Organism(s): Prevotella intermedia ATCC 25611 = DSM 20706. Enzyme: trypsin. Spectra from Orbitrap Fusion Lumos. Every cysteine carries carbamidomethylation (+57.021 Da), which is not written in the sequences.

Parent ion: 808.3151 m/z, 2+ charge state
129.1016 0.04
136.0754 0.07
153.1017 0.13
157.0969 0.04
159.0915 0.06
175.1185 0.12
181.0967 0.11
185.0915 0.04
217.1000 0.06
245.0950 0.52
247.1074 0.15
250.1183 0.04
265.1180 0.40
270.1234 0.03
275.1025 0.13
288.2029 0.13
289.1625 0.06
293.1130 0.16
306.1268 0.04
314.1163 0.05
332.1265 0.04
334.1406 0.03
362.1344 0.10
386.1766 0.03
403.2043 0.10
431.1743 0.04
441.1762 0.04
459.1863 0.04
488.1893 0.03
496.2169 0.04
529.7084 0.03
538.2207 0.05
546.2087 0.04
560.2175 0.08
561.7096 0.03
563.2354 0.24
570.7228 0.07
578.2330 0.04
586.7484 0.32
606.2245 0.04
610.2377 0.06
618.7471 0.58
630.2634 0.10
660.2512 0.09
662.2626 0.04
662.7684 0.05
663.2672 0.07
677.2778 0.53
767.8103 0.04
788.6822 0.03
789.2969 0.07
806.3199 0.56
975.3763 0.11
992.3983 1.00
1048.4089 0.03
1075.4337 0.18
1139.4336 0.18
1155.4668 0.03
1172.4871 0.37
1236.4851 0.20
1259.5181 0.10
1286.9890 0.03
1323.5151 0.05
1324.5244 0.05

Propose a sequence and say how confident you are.
EYSPM(+15.99)WENCNNR (prob. 0.99)

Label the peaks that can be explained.
175.1185 → y1
289.1625 → y2
403.2043 → y3
563.2354 → y4
677.2778 → y5
806.3199 → y6
992.3983 → y7
1139.4336 → y8
1236.4851 → y9
618.7471 → y9^2
1323.5151 → y10
662.2626 → y10^2
293.1130 → b2
386.1766 → y3-17
546.2087 → y4-17
660.2512 → y5-17
789.2969 → y6-17
975.3763 → y7-17
488.1893 → y7-17^2
1075.4337 → y8-64
561.7096 → y8-17^2
1172.4871 → y9-64
586.7484 → y9-64^2
610.2377 → y9-17^2
1259.5181 → y10-64
630.2634 → y10-64^2
275.1025 → b2-18
362.1344 → b3-18
459.1863 → b4-18
606.2245 → b5-18
265.1180 → a2
157.0969 → internal SP-28
185.0915 → internal SP
217.1000 → internal PM(+15.99)-28
245.0950 → internal PM(+15.99)
314.1163 → internal SPM(+15.99)-18
332.1265 → internal SPM(+15.99)
431.1743 → internal PM(+15.99)W
560.2175 → internal PM(+15.99)WE
136.0754 → immonium Y
159.0915 → immonium W
662.7684 → y10^2 iso1
663.2672 → y10^2 iso2
1324.5244 → y10 iso1